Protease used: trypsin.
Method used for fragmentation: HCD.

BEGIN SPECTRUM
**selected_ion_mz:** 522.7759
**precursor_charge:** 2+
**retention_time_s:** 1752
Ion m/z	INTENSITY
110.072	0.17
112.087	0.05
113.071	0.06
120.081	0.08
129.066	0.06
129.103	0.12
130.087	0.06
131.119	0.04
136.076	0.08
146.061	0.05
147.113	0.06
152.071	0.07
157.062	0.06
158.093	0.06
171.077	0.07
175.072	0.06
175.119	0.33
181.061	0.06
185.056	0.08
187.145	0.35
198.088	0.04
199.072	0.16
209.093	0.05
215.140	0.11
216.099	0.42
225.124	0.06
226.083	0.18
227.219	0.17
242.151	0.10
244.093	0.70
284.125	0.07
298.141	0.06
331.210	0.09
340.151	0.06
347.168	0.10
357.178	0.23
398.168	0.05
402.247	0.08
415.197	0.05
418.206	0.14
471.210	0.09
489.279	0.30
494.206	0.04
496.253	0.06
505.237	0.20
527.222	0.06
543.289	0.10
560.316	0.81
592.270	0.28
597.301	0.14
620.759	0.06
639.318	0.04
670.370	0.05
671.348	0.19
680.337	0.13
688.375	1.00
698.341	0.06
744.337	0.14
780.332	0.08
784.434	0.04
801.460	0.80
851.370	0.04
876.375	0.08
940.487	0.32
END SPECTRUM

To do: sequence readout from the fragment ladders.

The precursor ion (m/z 522.7759, charge 2+) has a neutral mass of 1043.537 Da.

y series, C-terminal end first, starting from the mass of water plus a proton (19.018):
y1 175.119: +156.101 = R
y 331.210: +156.091 = possibly R, or G + V (order not shown)
y 402.247: +71.037 = A
y 489.279: +87.032 = S
y 560.316: +71.037 = A
y 688.375: +128.059 = Q
y 801.460: +113.085 = L/I
Taking the last y ion from MH+ leaves 243.08 = possibly D + Q, or E + N, or G + W (order not shown)

Beginning at a proton (1.007), read the b ions from the N-terminus:
b2 244.093: +243.086 = possibly D + Q, or E + N, or G + W (order not shown)
b3 357.178: +113.085 = L/I

What the steps support is {243.086}LQASA{156.091}R; they leave the rest open. I and L are not distinguished.

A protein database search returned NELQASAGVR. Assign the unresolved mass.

243.086 = NE (calculated 243.086)
156.091 = GV (calculated 156.090)
Calculated mass 1043.536 Da; observed 1043.537 Da.

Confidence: very high
Assignments:
688.375,y(7)
560.316,y(6)
801.460,y(8)
244.093,b(2)
216.099,a(2)
175.119,y(1)
489.279,y(5)
357.178,b(3)
671.348,y(7)-NH3
226.083,b(2)-H2O
543.289,y(6)-NH3
242.151,LQ internal
331.210,y(3)
402.247,y(4)
158.093,y(1)-NH3
340.151,b(3)-NH3
129.066,AG internal
670.370,y(7)-H2O
112.087,imm R-NH3
784.434,y(8)-NH3